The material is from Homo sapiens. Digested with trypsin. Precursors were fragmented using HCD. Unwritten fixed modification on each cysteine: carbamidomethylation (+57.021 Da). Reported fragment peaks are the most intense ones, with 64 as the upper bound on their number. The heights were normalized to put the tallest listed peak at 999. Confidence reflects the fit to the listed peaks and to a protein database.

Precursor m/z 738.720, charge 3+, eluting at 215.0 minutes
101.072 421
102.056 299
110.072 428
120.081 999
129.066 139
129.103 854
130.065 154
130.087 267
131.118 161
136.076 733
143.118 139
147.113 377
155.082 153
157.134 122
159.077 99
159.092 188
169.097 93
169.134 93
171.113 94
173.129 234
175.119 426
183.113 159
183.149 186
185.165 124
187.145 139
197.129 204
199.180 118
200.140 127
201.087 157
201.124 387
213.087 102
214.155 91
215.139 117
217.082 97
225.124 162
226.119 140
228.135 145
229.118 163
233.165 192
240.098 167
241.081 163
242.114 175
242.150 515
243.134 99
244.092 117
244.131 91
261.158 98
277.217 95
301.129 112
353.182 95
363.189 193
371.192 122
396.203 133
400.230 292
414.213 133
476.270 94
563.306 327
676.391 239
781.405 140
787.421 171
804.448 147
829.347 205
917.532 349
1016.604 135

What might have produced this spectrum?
{"LQEEEAELQQVLQLSLTDK": "99%"}

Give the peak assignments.
129.103,y1-H2O
242.150,b2
101.072,Imm-Q
147.113,y1
917.532,y8
563.306,y5
102.056,Imm-E
130.087,y1-NH3
676.391,y6
363.189,y3
787.421,y7-NH3
225.124,b2-NH3
804.448,y7
1016.604,y9
371.192,b3
353.182,b3-H2O
476.270,y4
244.131,y2-H2O
214.155,a2

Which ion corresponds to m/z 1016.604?
The peak at m/z 1016.604 comes from y9, that is, the last 9 residues (VLQLSLTDK), charge 1+.

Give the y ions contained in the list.
y1, y3, y4, y5, y6, y7, y8 and y9.

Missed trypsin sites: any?
Count: 0.

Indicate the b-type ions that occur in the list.
b2 and b3.